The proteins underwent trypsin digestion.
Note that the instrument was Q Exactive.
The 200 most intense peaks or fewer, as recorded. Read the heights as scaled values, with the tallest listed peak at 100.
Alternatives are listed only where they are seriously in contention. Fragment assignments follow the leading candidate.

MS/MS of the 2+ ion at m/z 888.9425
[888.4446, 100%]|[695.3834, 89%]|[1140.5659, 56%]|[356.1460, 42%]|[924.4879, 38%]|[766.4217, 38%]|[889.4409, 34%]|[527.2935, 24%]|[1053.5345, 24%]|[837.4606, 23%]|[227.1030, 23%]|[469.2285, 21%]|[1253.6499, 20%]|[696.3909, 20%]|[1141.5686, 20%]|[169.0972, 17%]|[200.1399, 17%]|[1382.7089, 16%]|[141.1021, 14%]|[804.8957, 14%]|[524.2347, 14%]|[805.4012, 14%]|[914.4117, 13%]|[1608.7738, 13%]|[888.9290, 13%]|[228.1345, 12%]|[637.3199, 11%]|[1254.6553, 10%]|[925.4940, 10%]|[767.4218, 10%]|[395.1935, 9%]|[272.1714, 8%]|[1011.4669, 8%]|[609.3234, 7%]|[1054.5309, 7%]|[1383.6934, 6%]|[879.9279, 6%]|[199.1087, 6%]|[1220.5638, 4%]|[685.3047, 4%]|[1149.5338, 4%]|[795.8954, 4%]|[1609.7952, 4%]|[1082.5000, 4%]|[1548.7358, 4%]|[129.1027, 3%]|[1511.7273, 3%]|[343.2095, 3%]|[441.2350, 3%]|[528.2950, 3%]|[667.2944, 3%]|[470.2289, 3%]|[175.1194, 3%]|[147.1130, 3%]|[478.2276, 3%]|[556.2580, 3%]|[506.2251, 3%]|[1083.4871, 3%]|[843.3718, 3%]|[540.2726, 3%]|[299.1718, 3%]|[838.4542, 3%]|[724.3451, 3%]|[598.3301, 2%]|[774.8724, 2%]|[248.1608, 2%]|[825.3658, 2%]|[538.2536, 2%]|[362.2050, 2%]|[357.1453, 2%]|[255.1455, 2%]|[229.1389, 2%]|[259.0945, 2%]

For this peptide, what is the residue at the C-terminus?
Arginine (R)

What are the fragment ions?
y1 +R 175.1194, y2 +P 272.1714, y3 +A 343.2095, y5 +PS 527.2935, y6 +A 598.3301, y7 +P 695.3834, y8 +A 766.4217, y9 +A 837.4606, y10 +S 924.4879, y11 +E 1053.5345, y12 +S 1140.5659, y13 +L 1253.6499, y15 +EE 1511.7273, y16 +P 1608.7738, y16 2+ 804.8957, b2 +PA 169.0972, b4 +PE 395.1935, b5 +E 524.2347, b6 +L 637.3199, b7 +S 724.3451, b10 +ESA 1011.4669, b11 +A 1082.5000, y2-NH3 255.1455, y16-H2O 2+ 795.8954, b5-H2O 506.2251, a2 141.1021, a6 609.3234, precursor-H2O 2+ 879.9279, int(PE-CO) 199.1087, int(PE) 227.1030, int(EE) 259.0945, int(PEE) 356.1460, int(PEEL) 469.2285, int(PEELS) 556.2580, int(PEELSE) 685.3047, int(PEEL) M+1 470.2289, y5 M+1 528.2950, y7 M+1 696.3909, y8 M+1 767.4218, y16 2+ M+1 805.4012, y10 M+1 925.4940, y11 M+1 1054.5309, y12 M+1 1141.5686, y13 M+1 1254.6553

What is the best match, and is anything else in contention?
{"PAPEELSESAAPAPSAPR": "high"}

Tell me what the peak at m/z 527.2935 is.
Identity of m/z 527.2935: y5 - the last 5 residues (PSAPR), charge 1+.

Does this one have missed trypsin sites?
Count: 0.

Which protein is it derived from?
DEAD/DEAH box helicase domain protein (Pden_4366, A1BA86), residues 436 to 453.